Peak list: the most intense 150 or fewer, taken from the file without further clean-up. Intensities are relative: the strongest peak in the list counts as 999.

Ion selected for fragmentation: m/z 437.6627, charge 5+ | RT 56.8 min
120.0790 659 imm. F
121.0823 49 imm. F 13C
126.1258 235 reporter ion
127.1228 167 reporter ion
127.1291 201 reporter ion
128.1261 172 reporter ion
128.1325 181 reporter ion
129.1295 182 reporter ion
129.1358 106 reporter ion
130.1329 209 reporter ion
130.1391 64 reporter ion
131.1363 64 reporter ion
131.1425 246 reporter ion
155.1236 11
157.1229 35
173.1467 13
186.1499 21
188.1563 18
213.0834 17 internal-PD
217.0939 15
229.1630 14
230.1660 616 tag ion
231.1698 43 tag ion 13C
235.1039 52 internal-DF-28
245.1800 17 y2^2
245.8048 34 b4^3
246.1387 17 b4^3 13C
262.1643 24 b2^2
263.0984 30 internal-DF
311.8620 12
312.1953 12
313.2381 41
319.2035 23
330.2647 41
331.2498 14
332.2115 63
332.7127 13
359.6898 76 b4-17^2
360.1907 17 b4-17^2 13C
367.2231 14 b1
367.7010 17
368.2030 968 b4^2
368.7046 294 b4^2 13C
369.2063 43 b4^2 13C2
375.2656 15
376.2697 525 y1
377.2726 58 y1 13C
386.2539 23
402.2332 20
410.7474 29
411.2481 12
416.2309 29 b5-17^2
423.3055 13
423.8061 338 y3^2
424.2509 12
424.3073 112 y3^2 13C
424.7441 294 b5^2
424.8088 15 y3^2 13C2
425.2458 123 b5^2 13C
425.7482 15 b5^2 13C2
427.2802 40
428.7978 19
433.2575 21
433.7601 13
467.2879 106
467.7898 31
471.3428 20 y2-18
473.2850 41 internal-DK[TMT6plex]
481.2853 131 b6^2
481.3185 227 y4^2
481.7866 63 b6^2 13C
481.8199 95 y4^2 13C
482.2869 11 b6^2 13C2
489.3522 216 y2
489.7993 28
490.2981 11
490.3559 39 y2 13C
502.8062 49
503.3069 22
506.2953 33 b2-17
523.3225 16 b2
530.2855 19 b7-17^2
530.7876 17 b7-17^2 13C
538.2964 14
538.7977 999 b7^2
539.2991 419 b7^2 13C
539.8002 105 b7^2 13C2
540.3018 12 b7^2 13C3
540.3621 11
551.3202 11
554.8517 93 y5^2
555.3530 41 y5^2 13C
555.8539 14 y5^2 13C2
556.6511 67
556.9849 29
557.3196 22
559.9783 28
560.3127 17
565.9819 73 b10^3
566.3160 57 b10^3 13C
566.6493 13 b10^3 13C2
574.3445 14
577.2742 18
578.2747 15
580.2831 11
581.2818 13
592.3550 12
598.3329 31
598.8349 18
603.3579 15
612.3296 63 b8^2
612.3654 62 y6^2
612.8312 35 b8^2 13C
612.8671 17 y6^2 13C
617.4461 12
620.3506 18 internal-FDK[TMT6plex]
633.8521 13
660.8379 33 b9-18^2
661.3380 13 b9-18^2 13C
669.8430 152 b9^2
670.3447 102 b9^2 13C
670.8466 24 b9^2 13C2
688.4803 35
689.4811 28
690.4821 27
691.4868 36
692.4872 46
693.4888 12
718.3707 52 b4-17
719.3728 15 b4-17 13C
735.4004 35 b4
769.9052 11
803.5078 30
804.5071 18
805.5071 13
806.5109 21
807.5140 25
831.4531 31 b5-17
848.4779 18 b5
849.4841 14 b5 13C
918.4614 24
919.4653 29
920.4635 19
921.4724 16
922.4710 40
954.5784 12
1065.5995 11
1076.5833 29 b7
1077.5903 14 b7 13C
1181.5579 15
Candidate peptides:
  [TMT6plex]-HRPDLIDFDK[TMT6plex]LK[TMT6plex]	99%
PTMs: a TMT 6/10/11-plex tag on the N-terminus, a TMT 6/10/11-plex tag on K10 and a TMT 6/10/11-plex tag on K12 | Theoretical neutral mass: 2183.3035 Da | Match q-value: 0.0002 | Observed mass: 2183.277 Da

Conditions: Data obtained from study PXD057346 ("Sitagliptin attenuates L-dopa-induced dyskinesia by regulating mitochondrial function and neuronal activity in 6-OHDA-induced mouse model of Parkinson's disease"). The sample was taken from Mus musculus. Sample details: run type: fraction series; material: striatum; mixed conditions: vehicle + L-dopa and sitagliptin + L-dopa; fraction: fraction 11. The protein sample was treated with trypsin for digestion. For these measurements the instrument was Orbitrap Exploris 240 and fragmentation was done by HCD.